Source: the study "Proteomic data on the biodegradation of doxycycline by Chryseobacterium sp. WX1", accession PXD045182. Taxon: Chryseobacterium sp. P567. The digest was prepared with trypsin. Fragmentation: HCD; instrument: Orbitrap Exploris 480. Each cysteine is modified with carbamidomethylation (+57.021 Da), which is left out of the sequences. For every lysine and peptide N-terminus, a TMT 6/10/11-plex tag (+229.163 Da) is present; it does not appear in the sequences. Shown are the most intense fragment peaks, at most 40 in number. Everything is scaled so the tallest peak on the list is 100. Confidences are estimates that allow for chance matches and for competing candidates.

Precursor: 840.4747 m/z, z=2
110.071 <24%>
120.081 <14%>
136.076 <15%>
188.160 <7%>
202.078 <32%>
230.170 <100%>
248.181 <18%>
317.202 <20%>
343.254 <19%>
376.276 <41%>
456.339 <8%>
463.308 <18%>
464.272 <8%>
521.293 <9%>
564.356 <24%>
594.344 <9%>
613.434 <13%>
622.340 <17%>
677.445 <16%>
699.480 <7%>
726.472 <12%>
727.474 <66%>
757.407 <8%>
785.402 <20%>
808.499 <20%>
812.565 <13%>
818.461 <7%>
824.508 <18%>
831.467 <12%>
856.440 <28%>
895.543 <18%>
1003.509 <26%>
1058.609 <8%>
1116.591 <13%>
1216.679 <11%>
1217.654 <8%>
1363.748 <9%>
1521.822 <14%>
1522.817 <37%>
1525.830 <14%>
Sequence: SFGTYAFLTSK, 0.99
PTMs: only the fixed ones | Elemental formula: C74[13C]8H124N14[15N]2O21 | Theoretical neutral mass: 1678.9336 Da | Precursor mass error: +0.7 ppm | Matched intensity: 59% | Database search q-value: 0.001 | Precursor neutral mass: 1678.935 Da | Order not fixed by the main ion series: none
Ions assigned:
- 376.276: y1
- 463.308: y2
- 564.356: y3
- 677.445: y4
- 824.508: y5
- 895.543: y6
- 1058.609: y7
- 1216.679: y9
- 1363.748: y10
- 317.202: b1
- 464.272: b2
- 521.293: b3
- 622.340: b4
- 785.402: b5
- 856.440: b6
- 1003.509: b7
- 1116.591: b8
- 594.344: a4
- 757.407: a5
- 831.467: precursor-H2O²⁺
- 120.081: Imm-F
- 136.076: Imm-Y
- 230.170: cleaved tag